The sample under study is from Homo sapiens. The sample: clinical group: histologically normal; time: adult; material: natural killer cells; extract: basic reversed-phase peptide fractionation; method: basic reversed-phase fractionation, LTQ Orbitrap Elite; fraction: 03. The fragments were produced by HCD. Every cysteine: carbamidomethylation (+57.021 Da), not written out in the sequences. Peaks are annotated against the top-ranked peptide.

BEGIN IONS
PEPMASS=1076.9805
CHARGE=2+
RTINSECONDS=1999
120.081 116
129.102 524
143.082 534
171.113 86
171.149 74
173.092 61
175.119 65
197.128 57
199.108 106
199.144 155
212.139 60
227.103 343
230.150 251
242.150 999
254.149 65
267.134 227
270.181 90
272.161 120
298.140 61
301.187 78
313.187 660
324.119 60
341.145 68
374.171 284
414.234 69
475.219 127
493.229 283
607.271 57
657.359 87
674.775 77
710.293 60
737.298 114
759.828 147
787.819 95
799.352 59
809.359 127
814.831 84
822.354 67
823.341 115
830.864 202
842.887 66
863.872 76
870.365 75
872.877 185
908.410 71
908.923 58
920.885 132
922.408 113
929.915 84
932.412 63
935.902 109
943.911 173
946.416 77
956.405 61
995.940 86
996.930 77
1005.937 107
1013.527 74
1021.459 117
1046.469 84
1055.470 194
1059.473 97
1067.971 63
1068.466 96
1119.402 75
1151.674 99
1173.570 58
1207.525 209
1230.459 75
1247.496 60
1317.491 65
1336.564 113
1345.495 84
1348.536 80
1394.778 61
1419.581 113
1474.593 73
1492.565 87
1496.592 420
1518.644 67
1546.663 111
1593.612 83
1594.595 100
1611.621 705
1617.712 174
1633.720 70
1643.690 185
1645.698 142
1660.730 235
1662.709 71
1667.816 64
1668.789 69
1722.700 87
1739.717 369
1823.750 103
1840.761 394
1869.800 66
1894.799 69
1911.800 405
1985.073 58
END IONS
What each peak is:
ion	m/z
y2 +FT	267.13
y4 +PE	493.23
y5 +N	607.27
y8 +REE	1021.46
y10 +GE	1207.53
y11 +E	1336.56
y12 +C	1496.59
y13 +D	1611.62
y14 +K	1739.72
y14(2+)	870.37
y15 +T	1840.76
y15(2+)	920.89
y16 +A	1911.80
y16(2+)	956.41
y17(2+) +V	1005.94
b1 +[+43.0058]-V	143.08
b2 +V	242.15
b3 +A	313.19
b4 +T	414.23
b6 +KD	657.36
b14	1660.73
b14(2+)	830.86
b16(2+) +PE	943.91
y4-H2O	475.22
y13-H2O	1593.61
y13-NH3	1594.60
y14-NH3	1722.70
y15-NH3	1823.75
y17-H2O(2+)	996.93
b14-NH3	1643.69
b14-NH3(2+)	822.35
b16-NH3	1869.80
prec-H2O(2+)	1067.97
prec-NH3(2+)	1068.47
int. VA	171.11
int. AT	173.09
int. PE-CO	199.11
int. TK-H2O	212.14
int. PE	227.10
int. TK	230.15
int. VAT-H2O	254.15
int. VAT	272.16
int. ATK	301.19
int. ENP	341.15
int. PEF	374.17
F immonium	120.08
Match: [+43.0058]-VVATKDCEGEREENPEFT (0.99)
Elemental formula: C88H137N25O36S; Share of listed intensity explained: 64%; Bond coverage: 12 of 17; Species: Homo sapiens; Residues the ladder does not order: G9-E10, R11-E13, P15-E16, F17-T18